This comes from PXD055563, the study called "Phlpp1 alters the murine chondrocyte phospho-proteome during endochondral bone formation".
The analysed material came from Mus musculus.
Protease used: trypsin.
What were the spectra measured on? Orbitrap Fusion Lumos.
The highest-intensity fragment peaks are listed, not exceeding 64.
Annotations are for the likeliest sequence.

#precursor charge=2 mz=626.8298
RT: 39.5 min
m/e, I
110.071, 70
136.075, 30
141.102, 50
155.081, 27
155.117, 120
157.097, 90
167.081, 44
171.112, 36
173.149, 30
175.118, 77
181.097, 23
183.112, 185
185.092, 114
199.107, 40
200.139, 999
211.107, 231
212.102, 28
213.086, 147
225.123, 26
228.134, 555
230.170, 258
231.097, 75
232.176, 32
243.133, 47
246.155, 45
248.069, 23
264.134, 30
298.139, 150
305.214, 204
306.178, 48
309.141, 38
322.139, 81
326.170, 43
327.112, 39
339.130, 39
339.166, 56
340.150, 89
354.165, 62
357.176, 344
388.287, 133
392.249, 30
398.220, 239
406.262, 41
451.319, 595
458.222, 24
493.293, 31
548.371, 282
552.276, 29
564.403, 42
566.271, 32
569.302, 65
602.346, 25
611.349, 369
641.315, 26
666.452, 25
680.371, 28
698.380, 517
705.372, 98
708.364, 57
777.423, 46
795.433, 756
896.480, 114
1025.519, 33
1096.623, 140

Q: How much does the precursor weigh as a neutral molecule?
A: Subtract 1.00728 from the m/z and multiply the result by 2: 1251.645 Da.

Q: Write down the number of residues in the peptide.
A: It contains 8 residues.

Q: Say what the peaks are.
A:
internal PS-28	157.097
internal PS-18	167.081
internal TP-28	171.112
internal TP-18	181.097
internal PS	185.092
internal TP	199.107
a2	200.139
b2-17	211.107
internal ET-18	213.086
internal LE-18	225.123
b2	228.134
internal ET	231.097
internal LE	243.133
internal SC(+57.02)	248.069
intact tag	305.214
b3-18	339.166
b3-17	340.150
b3	357.176
y4^2	398.220
y1	451.319
b4	458.222
y2	611.349
y3-18	680.371
y3	698.380
y4-18	777.423
y4	795.433
y5	896.480
y6	1025.519

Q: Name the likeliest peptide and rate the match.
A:
* NLETPSC(+57.02)K(+304.21): very high

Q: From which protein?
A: Adenylate kinase 2, mitochondrial (Ak2, Q9WTP6), residues 86 to 93.

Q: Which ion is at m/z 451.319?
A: The peak at m/z 451.319 is assigned to y1, which represents the last residue (K), charge 1+.

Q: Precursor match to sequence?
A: Calculated m/z: 626.8300; error: -0.3 ppm.

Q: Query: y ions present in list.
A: y1, y2, y3, y4, y5 and y6.